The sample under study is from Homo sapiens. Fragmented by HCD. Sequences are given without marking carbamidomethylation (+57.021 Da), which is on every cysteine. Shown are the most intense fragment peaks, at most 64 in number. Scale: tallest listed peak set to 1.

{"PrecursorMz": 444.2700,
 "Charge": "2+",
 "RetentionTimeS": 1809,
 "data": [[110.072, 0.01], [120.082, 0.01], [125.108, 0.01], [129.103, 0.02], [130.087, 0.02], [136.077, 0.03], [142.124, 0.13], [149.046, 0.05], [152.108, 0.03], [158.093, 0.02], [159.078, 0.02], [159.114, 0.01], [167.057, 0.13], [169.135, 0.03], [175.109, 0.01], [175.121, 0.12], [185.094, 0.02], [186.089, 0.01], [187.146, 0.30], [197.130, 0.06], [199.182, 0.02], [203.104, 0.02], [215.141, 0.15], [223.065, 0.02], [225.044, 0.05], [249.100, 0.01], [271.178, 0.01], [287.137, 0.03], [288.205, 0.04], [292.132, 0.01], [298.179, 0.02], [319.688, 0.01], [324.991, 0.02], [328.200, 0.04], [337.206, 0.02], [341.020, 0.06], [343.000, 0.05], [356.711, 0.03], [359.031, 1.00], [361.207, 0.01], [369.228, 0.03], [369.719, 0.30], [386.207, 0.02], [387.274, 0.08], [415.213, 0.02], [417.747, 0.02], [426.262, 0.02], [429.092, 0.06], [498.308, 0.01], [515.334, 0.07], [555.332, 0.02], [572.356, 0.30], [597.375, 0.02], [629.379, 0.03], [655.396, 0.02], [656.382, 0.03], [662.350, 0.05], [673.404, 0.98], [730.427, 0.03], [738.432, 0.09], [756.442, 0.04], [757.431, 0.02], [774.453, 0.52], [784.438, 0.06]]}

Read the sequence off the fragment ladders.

The precursor ion (m/z 444.2700, charge 2+) has a neutral mass of 886.525 Da.

Beginning at water plus a proton (19.018), read the y ions from the C-terminus:
y1 175.121: +156.103 = R
y2 288.205: +113.084 = L/I
y3 387.274: +99.069 = V
y4 515.334: +128.060 = Q
y5 572.356: +57.022 = G
y6 673.404: +101.048 = T
y7 774.453: +101.049 = T
Step from the last y ion to MH+: 113.08 = L/I

Peptide: ITTGQVLR | calculated mass: 886.524 Da. Note that the steps do not separate L from I.

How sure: fairly high
Identified fragments:
| m/z | ion |
|---|---|
| 175.121 | y1 |
| 288.205 | y2 |
| 387.274 | y3 |
| 515.334 | y4 |
| 572.356 | y5 |
| 673.404 | y6 |
| 337.206 | y6^2 |
| 774.453 | y7 |
| 215.141 | b2 |
| 158.093 | y1-NH3 |
| 271.178 | y2-NH3 |
| 498.308 | y4-NH3 |
| 555.332 | y5-NH3 |
| 655.396 | y6-H2O |
| 656.382 | y6-NH3 |
| 328.200 | y6-H2O^2 |
| 756.442 | y7-H2O |
| 757.431 | y7-NH3 |
| 197.130 | b2-H2O |
| 298.179 | b3-H2O |
| 187.146 | a2 |
| 159.078 | int. TG |
| 175.109 | int. TT-CO |
| 185.094 | int. TT-H2O |
| 186.089 | int. GQ |
| 203.104 | int. TT |
| 287.137 | int. TGQ |
| 386.207 | int. TGQV |